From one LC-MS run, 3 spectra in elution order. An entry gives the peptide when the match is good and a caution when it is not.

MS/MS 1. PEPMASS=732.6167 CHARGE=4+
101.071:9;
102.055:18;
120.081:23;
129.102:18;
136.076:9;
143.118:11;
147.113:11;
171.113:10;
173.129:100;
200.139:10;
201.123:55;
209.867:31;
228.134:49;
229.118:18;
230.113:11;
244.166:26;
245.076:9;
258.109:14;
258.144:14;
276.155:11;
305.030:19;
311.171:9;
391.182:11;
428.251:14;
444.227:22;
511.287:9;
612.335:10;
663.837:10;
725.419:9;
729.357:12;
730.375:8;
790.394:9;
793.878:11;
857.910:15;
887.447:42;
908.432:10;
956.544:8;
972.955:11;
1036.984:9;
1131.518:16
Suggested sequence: SIAGSLVGGIQETQEMLDFAAEHGIEPK
Est. probability: 90%
PTMs: none | Theoretical neutral mass: 2926.4382 Da | Precursor error: -0.2 ppm | Taxon: Bacillus subtilis
Fragment annotation: 173.129: a2; 201.123: b2; 228.134: internal GGI; 244.166: y2; 120.081: immonium F; 229.118: internal LD; 102.055: immonium E; 129.102: y1-H2O; 857.910: y15^2+; 258.109: internal QE; 258.144: internal GSL; 729.357: y13^2+; 793.878: y14^2+; 972.955: y17^2+; 230.113: internal TQ; 147.113: y1; 143.118: internal GI-CO; 171.113: internal GI; 908.432: y16^2+; 663.837: y12^2+; 1036.984: y18^2+; 101.071: immonium Q; 511.287: b6-H2O; 311.171: b4-H2O

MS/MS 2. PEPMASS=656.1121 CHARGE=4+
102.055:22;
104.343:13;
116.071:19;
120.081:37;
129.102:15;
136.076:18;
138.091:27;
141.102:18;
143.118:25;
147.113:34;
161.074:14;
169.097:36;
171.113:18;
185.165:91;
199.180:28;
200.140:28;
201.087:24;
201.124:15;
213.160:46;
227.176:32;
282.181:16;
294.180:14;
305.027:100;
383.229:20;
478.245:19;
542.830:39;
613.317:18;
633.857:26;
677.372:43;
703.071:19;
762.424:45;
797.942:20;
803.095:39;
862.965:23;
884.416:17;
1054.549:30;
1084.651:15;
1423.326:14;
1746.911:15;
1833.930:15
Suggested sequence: VIPSITSEAEAGISLVVHSEALAAEK
Est. probability: 90%
PTMs: none | Theoretical neutral mass: 2620.3960 Da | Precursor error: +8.9 ppm
Fragment annotation: 185.165: a2; 213.160: b2; 762.424: y15^2+; 677.372: y13^2+; 147.113: y1; 1054.549: y10; 633.857: y12^2+; 102.055: immonium E; 797.942: y16^2+; 478.245: y9^2+; 129.102: y1-H2O

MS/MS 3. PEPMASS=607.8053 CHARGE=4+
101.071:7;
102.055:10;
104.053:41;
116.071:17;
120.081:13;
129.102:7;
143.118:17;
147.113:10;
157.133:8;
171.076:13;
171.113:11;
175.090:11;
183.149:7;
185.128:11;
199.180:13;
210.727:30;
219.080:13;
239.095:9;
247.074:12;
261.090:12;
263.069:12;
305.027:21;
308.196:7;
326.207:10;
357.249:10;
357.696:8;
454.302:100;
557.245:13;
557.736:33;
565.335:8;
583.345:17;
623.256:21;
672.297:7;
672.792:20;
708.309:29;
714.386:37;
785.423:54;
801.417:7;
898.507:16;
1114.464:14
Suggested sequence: unassigned

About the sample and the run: The origin of the sample is Bacillus subtilis subsp. subtilis str. 168. Recorded for this sample: strain: 168; material: cell debris (insoluble fraction); treatment: in-cell crosslinking with DSSO; fraction: SCX 3, SEC 6. The proteins were cleaved with trypsin. Data acquired on Q Exactive HF.